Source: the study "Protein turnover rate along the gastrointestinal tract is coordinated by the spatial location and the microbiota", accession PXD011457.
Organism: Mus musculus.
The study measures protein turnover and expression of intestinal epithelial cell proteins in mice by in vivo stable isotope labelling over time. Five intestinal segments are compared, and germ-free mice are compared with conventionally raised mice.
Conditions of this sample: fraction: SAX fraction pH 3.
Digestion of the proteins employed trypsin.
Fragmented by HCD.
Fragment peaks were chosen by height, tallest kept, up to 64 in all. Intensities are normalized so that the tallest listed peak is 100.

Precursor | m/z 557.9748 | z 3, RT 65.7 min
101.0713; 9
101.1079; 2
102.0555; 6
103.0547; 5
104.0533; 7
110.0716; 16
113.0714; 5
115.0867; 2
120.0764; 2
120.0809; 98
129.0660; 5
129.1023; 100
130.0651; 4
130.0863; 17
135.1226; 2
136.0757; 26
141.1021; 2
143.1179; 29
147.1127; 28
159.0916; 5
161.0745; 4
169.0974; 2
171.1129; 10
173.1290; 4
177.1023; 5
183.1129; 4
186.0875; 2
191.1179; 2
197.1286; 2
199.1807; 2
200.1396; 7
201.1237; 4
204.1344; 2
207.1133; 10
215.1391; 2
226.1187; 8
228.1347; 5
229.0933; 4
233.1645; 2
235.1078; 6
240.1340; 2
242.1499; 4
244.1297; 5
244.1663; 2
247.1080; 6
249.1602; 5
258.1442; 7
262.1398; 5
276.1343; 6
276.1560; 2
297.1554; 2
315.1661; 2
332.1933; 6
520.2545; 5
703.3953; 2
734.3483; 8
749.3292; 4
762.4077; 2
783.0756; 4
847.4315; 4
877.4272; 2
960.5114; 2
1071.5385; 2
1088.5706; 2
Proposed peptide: (cam)-VADKIQLINNMLDK 65%
Assignments:
101.0713; 9 [Q immonium]
101.1079; 2 [K immonium]
102.0555; 6 [?]
103.0547; 5 [?]
104.0533; 7 [M immonium]
110.0716; 16 [?]
113.0714; 5 [?]
115.0867; 2 [?]
120.0764; 2 [?]
120.0809; 98 [?]
129.0660; 5 [?]
129.1023; 100 [a1]
130.0651; 4 [?]
130.0863; 17 [y1-17]
135.1226; 2 [?]
136.0757; 26 [?]
141.1021; 2 [?]
143.1179; 29 [?]
147.1127; 28 [y1]
159.0916; 5 [?]
161.0745; 4 [?]
169.0974; 2 [?]
171.1129; 10 [?]
173.1290; 4 [?]
177.1023; 5 [?]
183.1129; 4 [?]
186.0875; 2 [?]
191.1179; 2 [?]
197.1286; 2 [?]
199.1807; 2 [?]
200.1396; 7 [a2]
201.1237; 4 [?]
204.1344; 2 [?]
207.1133; 10 [?]
215.1391; 2 [?]
226.1187; 8 [?]
228.1347; 5 [b2]
229.0933; 4 [?]
233.1645; 2 [?]
235.1078; 6 [?]
240.1340; 2 [?]
242.1499; 4 [?]
244.1297; 5 [y2-18]
244.1663; 2 [?]
247.1080; 6 [?]
249.1602; 5 [?]
258.1442; 7 [?]
262.1398; 5 [y2]
276.1343; 6 [?]
276.1560; 2 [?]
297.1554; 2 [?]
315.1661; 2 [a3]
332.1933; 6 [?]
520.2545; 5 [?]
703.3953; 2 [?]
734.3483; 8 [y6]
749.3292; 4 [?]
762.4077; 2 [?]
783.0756; 4 [?]
847.4315; 4 [y7]
877.4272; 2 [?]
960.5114; 2 [y8]
1071.5385; 2 [y9-17]
1088.5706; 2 [y9]